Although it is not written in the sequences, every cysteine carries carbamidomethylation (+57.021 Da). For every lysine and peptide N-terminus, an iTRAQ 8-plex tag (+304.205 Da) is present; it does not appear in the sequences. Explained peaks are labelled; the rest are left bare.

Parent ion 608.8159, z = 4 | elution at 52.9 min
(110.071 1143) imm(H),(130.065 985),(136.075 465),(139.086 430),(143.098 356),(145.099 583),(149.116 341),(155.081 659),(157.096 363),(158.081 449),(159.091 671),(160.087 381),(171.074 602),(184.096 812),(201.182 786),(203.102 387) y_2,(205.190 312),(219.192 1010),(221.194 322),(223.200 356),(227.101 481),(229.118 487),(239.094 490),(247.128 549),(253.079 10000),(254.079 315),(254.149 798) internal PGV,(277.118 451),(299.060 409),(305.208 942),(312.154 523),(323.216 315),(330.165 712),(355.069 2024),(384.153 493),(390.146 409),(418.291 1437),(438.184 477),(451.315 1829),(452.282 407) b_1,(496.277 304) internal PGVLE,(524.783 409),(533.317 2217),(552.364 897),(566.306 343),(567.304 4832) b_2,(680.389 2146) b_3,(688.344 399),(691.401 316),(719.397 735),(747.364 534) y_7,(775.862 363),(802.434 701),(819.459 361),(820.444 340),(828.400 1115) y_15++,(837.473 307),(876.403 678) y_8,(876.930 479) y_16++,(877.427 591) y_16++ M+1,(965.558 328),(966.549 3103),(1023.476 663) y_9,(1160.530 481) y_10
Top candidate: FDLPPGVLEHFETATRDPS
Assignment confidence: 0.99
Calculated mass: 2431.2326 Da
Error: +0.8 ppm
Explained intensity: 25%
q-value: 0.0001
Neutral mass: 2431.234 Da
Order taken from the database: P5-E9, T13-D17, P18-S19

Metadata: Sample origin: Penaeus vannamei. Experimental condition: material: hepatopancreas; treatment: white spot syndrome virus infection; time: 12 h post infection. Digestion of the proteins employed trypsin. The mass spectrometer was Q Exactive HF.